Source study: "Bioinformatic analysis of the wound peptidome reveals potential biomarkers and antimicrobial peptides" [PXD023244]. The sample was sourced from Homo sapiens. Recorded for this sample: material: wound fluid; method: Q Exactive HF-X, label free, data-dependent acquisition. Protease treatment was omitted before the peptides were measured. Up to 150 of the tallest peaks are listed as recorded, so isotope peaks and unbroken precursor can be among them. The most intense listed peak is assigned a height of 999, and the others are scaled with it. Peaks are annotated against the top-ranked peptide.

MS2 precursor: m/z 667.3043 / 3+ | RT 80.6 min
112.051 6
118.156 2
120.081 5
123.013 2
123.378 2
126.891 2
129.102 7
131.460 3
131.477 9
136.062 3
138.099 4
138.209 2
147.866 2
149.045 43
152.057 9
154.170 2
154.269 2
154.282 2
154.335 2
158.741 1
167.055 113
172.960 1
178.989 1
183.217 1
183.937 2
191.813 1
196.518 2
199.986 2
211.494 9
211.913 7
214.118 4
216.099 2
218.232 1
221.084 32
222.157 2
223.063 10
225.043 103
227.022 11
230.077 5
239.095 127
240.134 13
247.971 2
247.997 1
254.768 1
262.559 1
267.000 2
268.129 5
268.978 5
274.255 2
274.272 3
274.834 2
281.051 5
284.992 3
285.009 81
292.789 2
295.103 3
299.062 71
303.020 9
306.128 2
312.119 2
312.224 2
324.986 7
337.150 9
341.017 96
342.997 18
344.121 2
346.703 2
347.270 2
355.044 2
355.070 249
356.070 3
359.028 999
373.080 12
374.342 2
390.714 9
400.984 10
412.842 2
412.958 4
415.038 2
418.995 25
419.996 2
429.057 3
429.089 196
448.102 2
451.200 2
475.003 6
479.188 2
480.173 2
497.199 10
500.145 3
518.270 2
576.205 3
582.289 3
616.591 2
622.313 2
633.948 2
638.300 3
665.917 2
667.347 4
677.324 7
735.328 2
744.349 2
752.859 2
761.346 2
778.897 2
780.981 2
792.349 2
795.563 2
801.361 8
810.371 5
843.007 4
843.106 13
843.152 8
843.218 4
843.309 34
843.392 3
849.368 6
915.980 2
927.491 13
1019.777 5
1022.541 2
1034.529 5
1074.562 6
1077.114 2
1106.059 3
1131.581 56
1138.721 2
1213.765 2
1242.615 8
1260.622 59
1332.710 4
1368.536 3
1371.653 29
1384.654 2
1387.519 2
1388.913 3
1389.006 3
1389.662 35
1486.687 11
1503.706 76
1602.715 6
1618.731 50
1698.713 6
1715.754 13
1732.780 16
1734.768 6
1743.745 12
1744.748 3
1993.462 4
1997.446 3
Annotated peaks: 120.081 (imm. F), 240.134 (a(3)+), 268.129 (b(3)+), 390.714 (y(7)++), 479.188 (b(5)-H2O+), 480.173 (b(5)-NH3+), 497.199 (b(5)+), 801.361 (y(14)-NH3++), 927.491 (y(8)+), 1074.562 (y(9)+), 1131.581 (y(10)+), 1242.615 (y(11)-H2O+), 1260.622 (y(11)+), 1371.653 (y(12)-H2O+), 1389.662 (y(12)+), 1486.687 (y(13)-NH3+), 1503.706 (y(13)+), 1618.731 (y(14)+), 1715.754 (y(15)-NH3+), 1732.780 (y(15)+)
Ranked matches: {"[Gln->pyro-Glu]-QGVNDNEEGFFSARGHRP": "90%"}
Modifications: cyclisation to pyroglutamate on the N-terminus
Chemical formula: C85H122N28O29
Error: -1.1 ppm
Intensity explained: 14%
Bond coverage: 9 of 17
Species: Homo sapiens
Precursor neutral mass: 1998.891 Da
Order not fixed by the main ion series: Q1-V3, S12-P18